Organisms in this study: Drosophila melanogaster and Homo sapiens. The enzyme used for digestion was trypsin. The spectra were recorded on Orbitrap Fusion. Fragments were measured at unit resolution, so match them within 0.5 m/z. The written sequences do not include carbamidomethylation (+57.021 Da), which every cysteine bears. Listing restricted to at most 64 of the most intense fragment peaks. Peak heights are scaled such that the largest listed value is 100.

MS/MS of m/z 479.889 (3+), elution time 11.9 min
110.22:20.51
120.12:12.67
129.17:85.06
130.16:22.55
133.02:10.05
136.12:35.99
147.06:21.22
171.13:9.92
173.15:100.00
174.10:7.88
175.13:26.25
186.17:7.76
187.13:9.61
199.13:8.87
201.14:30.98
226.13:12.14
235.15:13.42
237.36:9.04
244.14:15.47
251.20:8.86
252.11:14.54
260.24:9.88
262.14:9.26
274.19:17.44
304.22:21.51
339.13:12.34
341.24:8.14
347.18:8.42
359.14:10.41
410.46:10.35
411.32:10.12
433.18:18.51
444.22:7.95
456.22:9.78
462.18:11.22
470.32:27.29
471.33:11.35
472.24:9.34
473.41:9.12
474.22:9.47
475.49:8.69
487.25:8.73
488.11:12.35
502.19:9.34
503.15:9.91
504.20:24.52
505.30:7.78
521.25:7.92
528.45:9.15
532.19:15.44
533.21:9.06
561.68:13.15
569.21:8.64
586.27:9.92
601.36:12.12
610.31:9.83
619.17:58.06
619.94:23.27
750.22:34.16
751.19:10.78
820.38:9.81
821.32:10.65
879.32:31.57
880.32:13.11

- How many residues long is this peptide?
  Peptide length = 12 residues.

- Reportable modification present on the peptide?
  No reportable modification.

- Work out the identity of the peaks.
  a2 = 173.15, y1 = 175.13, b2 = 201.14, y2 = 304.22, b7 2+ = 410.46, y3 = 433.18, b9 2+ = 503.15, y8 2+ = 504.20, y4 = 532.19, y9 2+ = 561.68, y5 = 619.17, y6 = 750.22, y6 13C = 751.19, y7 = 879.32, y7 13C = 880.32

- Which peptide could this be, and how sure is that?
  TVDDKEMSVEER, probability 99%